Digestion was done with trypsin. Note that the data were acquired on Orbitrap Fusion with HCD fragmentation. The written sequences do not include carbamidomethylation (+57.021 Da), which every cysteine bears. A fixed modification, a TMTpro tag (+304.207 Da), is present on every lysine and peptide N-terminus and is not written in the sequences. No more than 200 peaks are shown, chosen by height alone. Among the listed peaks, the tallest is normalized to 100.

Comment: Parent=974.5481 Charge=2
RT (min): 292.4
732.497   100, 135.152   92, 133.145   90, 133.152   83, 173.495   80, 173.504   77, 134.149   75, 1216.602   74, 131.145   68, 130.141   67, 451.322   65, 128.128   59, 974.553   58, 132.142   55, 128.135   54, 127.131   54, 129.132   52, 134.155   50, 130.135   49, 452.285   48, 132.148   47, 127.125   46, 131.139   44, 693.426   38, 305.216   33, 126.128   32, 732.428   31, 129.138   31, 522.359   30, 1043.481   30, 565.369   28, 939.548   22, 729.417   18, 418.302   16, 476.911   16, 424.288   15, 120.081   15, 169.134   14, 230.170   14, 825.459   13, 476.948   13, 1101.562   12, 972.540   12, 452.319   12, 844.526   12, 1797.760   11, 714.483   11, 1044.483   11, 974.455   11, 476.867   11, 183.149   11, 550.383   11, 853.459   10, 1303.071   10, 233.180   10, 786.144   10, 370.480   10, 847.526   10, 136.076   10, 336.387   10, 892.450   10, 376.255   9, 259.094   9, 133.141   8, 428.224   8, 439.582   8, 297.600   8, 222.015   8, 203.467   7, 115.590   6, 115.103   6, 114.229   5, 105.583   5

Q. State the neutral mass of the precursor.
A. M = (m/z − 1.00728) × 2 = 1947.082 Da.

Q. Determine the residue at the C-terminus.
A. Residue: lysine (K).

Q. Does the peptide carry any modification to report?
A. No, there is none to report.

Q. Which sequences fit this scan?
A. FLQCFTDPLAK (0.99)

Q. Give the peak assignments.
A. y1+ 451.322, y2+ 522.359, y4+ 732.497, y5+ 847.526, b1+ 452.285, b2+ 565.369, b3+ 693.426, b4+ 853.459, b7+ 1216.602, y4-H2O+ 714.483, a1+ 424.288, a4+ 825.459, parent++ 974.553, immonium F 120.081, tag ion 305.216, reporter ion 126.128, reporter ion 127.125, reporter ion 127.131, reporter ion 128.128, reporter ion 128.135, reporter ion 129.132, reporter ion 129.138, reporter ion 130.135, reporter ion 130.141, reporter ion 131.139, reporter ion 131.145, reporter ion 132.142, reporter ion 132.148, reporter ion 133.141, reporter ion 133.145, reporter ion 133.152, reporter ion 134.149, reporter ion 134.155, reporter ion 135.152

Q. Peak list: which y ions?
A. y1, y2, y4 and y5.

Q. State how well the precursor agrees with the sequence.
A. The calculated m/z comes out at 974.5465, for an error of +1.6 ppm.